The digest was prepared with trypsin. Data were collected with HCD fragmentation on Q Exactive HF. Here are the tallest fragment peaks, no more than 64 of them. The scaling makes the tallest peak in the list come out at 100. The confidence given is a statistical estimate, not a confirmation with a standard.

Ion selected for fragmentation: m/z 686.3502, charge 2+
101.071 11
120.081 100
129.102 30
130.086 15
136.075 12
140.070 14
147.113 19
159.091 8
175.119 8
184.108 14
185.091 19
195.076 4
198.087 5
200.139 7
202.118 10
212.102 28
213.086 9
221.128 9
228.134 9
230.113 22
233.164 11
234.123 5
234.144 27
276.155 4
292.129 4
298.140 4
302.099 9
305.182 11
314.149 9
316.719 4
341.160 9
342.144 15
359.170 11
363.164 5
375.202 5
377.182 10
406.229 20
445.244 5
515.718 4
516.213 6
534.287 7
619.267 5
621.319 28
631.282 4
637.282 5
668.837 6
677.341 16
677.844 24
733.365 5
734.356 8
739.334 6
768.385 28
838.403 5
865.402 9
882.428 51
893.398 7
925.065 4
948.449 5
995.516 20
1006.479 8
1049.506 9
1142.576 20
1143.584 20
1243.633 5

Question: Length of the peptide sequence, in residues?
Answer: 12 residues long.

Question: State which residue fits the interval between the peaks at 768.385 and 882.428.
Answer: Subtraction gives 114.043, which matches the residue mass of asparagine (N) (114.043).

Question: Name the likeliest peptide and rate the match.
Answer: QTFLNFSQTASK
Est. probability: 0.99

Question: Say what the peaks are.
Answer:
101.071 → a1
120.081 → imm F
129.102 → y1-H2O
130.086 → y1-NH3
147.113 → y1
200.139 → internal LN-CO
202.118 → a2
212.102 → b2-H2O
213.086 → b2-NH3
228.134 → internal LN
230.113 → b2
234.144 → y2
305.182 → y3
359.170 → b3-H2O
363.164 → internal FSQ
375.202 → internal FLN
377.182 → b3
406.229 → y4
534.287 → y5
621.319 → y6
677.341 → prec-H2O++
677.844 → prec-NH3++
733.365 → b6-H2O
734.356 → b6-NH3
768.385 → y7
838.403 → b7
865.402 → y8-NH3
882.428 → y8
948.449 → b8-H2O
995.516 → y9
1049.506 → b9-H2O
1142.576 → y10
1143.584 → y10 13C
1243.633 → y11